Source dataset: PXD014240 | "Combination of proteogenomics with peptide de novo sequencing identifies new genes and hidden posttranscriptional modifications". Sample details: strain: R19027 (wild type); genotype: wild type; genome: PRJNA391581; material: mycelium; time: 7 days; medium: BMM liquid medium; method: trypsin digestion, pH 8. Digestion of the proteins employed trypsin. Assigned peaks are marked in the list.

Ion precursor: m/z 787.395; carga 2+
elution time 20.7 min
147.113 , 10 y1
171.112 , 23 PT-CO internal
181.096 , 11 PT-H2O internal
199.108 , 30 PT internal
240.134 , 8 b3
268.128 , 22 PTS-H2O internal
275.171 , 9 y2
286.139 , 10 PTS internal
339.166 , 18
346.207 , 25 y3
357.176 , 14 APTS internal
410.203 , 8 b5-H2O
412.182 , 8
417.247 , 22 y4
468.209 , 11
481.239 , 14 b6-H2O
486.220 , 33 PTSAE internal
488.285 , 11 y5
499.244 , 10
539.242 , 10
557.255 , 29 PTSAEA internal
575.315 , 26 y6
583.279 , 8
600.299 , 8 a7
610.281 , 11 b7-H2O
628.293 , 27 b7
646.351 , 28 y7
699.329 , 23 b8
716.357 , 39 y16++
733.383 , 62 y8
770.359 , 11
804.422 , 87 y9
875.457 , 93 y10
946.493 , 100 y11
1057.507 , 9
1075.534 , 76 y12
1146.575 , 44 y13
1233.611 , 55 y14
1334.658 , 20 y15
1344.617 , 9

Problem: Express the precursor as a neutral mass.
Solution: Taking the proton mass 1.00728 off the m/z and then multiplying by 2 gives 1572.775 Da.

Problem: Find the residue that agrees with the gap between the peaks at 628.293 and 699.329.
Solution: The gap is 71.036, which matches alanine (A), residue mass 71.037.

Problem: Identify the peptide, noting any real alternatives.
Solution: AAPTSAEAAASASAAAQK [0.99]

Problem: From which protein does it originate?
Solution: Coatomer subunit gamma (SMACR_05435, A0A8S8ZPL8), residues 635 to 652.